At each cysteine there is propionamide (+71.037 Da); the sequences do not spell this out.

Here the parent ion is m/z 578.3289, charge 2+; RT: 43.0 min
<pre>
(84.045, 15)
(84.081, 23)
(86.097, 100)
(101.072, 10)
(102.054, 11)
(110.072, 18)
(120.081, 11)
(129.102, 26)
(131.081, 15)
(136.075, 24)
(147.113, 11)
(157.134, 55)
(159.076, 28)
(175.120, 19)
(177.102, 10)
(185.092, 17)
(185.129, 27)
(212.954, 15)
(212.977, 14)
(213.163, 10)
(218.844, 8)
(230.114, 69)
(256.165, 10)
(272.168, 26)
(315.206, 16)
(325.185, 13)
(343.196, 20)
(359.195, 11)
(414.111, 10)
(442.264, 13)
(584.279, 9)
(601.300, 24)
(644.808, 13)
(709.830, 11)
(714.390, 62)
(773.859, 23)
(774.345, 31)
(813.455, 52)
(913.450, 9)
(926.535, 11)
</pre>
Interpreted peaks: 175.120 y1 +R, 272.168 y2 +P, 601.300 y5 +QNS, 714.390 y6 +L, 813.455 y7 +V, 926.535 y8 +L, 159.076 b2 +SA, 230.114 b3 +A, 343.196 b4 +L, 442.264 b5 +V, 584.279 y5-NH3, 325.185 b4-H2O, 131.081 a2, 157.134 AL-CO internal, 185.092 SP internal, 185.129 AL internal, 256.165 AAL internal, 84.045 Imm-Q-NH3, 86.097 Imm-L/I, 101.072 Imm-Q
ID: SAALVLQNSPR
Certainty: secure, 99%
Modified residues: none
Molecular formula: C49H86N16O16
Source protein: SH3 domain and tetratricopeptide repeats 1 (SH3TC1, G3MZW4)
Location: 754-764
Order taken from the database: S1-A2, Q7-S9

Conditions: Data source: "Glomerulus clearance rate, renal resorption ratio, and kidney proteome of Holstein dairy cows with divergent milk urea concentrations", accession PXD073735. The sample comes from Bos taurus. Conditions of this sample: strain: German Holstein; material: kidney cortex and medulla; medium: total mixed ration, 15% crude protein. Proteins were proteolysed with trypsin. The instrument was Q Exactive HF.